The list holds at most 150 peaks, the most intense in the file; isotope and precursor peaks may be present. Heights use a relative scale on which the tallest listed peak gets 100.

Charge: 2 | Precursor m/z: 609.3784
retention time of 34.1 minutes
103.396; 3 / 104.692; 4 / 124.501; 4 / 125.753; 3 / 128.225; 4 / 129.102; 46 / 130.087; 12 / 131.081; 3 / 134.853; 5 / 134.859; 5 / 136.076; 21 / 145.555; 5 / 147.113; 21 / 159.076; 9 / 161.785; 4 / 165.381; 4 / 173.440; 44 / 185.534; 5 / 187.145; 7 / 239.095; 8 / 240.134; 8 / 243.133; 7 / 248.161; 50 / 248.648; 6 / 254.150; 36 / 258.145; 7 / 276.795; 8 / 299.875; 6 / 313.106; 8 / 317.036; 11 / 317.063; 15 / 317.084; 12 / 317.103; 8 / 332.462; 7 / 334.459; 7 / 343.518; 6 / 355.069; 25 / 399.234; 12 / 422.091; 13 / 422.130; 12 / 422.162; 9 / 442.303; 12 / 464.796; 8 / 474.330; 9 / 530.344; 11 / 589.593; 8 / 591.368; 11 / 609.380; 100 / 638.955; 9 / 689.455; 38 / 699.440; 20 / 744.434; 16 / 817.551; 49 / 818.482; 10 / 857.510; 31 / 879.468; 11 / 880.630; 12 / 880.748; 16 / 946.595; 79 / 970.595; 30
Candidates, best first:
1. GTIEKSKLITK, 0.99
Modifications: none; Elemental formula: C54H100N14O17; Precursor error: +2.6 ppm; Cleavages seen: 8 of 10; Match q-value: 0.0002; Neutral mass: 1216.742 Da
Assignments: 609.380 precursor^2, 946.595 y8, 248.161 y2, 817.551 y7, 129.102 y1-H2O, 689.455 y6, 254.150 b3-H2O, 857.510 b8, 970.595 b9, 147.113 y1, 130.087 y1-NH3, 442.303 internal-SKLI, 530.344 y9^2, 159.076 b2, 474.330 y4, 464.796 y8-H2O^2, 240.134 internal-EK-H2O, 243.133 internal-IE, 258.145 internal-EK, 131.081 a2

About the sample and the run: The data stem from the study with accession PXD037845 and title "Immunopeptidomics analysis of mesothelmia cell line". The sample was prepared from Homo sapiens. Enzyme field: none; sample not digested. The peptides were measured on Orbitrap Fusion.